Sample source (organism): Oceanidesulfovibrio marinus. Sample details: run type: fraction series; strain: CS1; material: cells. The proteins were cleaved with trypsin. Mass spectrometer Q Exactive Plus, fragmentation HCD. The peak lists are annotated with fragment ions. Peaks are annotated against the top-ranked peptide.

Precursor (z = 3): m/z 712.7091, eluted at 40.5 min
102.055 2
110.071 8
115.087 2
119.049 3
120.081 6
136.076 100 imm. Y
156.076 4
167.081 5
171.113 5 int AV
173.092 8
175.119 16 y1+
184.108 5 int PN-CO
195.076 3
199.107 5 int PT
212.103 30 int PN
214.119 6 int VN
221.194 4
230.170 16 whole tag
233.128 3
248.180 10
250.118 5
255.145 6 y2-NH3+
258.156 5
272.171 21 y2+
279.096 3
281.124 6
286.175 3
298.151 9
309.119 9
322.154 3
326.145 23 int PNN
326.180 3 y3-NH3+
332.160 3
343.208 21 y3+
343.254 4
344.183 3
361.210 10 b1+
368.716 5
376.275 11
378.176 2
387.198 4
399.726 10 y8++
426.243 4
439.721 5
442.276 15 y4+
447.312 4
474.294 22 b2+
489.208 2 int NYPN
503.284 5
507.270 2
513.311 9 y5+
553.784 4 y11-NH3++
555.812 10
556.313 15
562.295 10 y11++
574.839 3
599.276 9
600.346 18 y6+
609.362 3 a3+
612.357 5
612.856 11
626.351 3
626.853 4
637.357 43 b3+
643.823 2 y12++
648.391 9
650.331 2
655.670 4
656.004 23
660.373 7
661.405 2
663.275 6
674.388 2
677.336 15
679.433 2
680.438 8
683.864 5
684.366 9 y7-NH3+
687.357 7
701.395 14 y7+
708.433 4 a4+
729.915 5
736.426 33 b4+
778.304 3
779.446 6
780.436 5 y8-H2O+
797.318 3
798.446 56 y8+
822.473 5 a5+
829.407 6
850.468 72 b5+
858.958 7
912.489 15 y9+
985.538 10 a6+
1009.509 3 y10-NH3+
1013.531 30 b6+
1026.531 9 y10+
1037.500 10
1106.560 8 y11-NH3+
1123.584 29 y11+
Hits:
  (tmt)-MIYVNYPNNPTSAVAPR (99%)
Molecular formula: C93[13C]4H151N24[15N]O27S
Monoisotopic mass: 2135.1036 Da
Bonds covered: 16 of 16
Protein: Aminotransferase (DQK91_06245, A0A6P1ZI72)
Organism: Oceanidesulfovibrio marinus
Order not shown by the fragments: none